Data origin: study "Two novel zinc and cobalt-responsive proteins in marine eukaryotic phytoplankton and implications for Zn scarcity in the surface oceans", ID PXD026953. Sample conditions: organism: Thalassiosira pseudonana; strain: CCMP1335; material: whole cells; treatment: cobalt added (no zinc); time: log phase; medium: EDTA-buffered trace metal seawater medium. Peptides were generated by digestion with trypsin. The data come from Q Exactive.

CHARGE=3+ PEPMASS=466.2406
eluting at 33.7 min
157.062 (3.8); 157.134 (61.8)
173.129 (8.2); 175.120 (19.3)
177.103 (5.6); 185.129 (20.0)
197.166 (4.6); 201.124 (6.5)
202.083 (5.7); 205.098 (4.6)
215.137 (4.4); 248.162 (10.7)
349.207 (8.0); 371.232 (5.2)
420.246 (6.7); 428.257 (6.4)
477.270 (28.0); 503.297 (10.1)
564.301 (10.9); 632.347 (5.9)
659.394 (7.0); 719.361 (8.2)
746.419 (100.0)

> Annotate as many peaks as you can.
y2 248.16, y3 349.21, y4 420.25, y5 477.27, y6 564.30, b3 371.23, b4 428.26, b6 632.35, b7 719.36

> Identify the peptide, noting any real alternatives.
  KIEGFGSNSGATTK, 0.99

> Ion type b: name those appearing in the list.
b3, b4, b6 and b7.

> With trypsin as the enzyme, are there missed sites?
Number missed: 1, directly after K1.

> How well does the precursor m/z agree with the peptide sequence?
Against the calculated m/z of 466.2404, the error is +0.4 ppm.

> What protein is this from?
Peptidyl-prolyl cis-trans isomerase (THAPSDRAFT_29244, B8C7H9, Thalassiosira pseudonana), residues 172 to 185.